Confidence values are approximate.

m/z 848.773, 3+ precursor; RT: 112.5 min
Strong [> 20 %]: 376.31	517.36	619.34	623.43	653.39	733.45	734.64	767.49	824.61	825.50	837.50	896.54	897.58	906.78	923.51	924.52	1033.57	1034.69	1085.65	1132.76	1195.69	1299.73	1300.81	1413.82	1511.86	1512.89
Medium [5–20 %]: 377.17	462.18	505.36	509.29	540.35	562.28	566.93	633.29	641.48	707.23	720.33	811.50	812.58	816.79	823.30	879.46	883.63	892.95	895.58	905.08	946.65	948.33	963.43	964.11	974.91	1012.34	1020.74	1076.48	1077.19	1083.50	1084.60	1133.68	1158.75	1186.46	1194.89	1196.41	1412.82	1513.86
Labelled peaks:
ion	m/z
y1+ +K(+229.16)	376.31
y2+ +E	505.36
y3+ +N	619.34
y4+ +N	733.45
y5+ +Y	896.54
y6+ +H	1033.57
y6++	517.36
y7+ +V	1132.76
y7++	566.93
y8++ +I	623.43
y11++ +C(+57.02)TD	811.50
y14++ +NGV	946.65
b2+ +(+229.16)-YF	540.35
b3+ +L	653.39
b4+ +N	767.49
b5+ +G	824.61
b6+ +V	923.51
b6++	462.18
b7+ +C(+57.02)	1083.50
b9+ +TD	1299.73
b10+ +I	1412.82
b10++	707.23
b11+ +V	1511.86
b13++ +HY	906.78
b14++ +N	963.43
b15++ +N	1020.74
y5-NH3+	879.46
b9-H2O++	641.48
b15-NH3++	1012.34
a6+	895.58
y4+ 13C	734.64
y5+ 13C	897.58
b6+ 13C	924.52
y6+ 13C	1034.69
y7+ 13C	1133.68
b9+ 13C	1300.81
b11+ 13C	1512.89
Best hit: (+229.16)-YFLNGVC(+57.02)TDIVHYNNEK(+229.16)
Confidence: 99%
Mods: a TMT 6/10/11-plex tag on the N-terminus, carbamidomethylation on C7 and a TMT 6/10/11-plex tag on K17; Formula: C109[13C]8H176N26[15N]2O33S; Monoisotopic mass: 2543.2884 Da; Bonds covered: 14 of 16; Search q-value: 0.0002

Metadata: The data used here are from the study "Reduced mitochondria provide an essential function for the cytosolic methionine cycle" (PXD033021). Taxonomy: Paratrimastix pyriformis. Recorded for this sample: material: cells; tmt channels: differential centrifugation subcellular fractions (LOPIT). The proteins were cleaved with trypsin. Fragmentation: CID; instrument: Orbitrap Fusion. MS2 resolution: low (0.5 m/z tolerance).